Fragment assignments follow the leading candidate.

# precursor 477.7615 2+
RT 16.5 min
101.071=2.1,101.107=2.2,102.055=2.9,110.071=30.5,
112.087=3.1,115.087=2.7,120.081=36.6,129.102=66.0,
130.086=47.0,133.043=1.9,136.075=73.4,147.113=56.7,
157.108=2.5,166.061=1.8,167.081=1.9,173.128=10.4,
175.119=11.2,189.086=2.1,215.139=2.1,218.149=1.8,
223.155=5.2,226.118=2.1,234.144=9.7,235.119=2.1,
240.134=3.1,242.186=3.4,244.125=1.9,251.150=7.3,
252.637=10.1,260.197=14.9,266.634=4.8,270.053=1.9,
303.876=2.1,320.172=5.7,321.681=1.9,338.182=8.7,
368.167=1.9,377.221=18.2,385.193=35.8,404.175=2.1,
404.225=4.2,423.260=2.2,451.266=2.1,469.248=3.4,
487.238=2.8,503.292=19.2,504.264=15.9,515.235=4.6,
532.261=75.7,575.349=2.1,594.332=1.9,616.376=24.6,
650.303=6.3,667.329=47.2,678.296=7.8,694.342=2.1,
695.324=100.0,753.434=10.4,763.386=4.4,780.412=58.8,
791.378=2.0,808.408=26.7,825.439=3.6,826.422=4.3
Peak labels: y1 = 147.113, y2 = 260.197, y3 = 423.260, b3 = 385.193, b4 = 532.261, b4 2+ = 266.634, b5 = 695.324, b6 = 808.408, y1-H2O = 129.102, y1-NH3 = 130.086, y2-H2O = 242.186, b3-NH3 = 368.167, b4-NH3 = 515.235, b5-NH3 = 678.296, b6-NH3 = 791.378, a4 = 504.264, a5 = 667.329, a6 = 780.412, precursor-NH3 2+ = 469.248, K immonium = 101.107, R-NH3 immonium = 112.087, F immonium = 120.081, Y immonium = 136.075
Interpretation: RNNFYIK
Reliability: 98%
Elemental formula: C44H67N13O11
Precursor error: +0.2 ppm
Matched intensity: 74%
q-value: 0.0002
Residues the ladder does not order: R1-N3

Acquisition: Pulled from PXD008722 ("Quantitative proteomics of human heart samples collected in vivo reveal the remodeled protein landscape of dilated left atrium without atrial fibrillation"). Sample origin: Homo sapiens. Conditions of this sample: material: right atrium biopsy; clinical group: mitral valve regurgitation; fraction: 3. The proteins underwent trypsin digestion. Mass spectrometer: Q Exactive. Fragmentation method: HCD.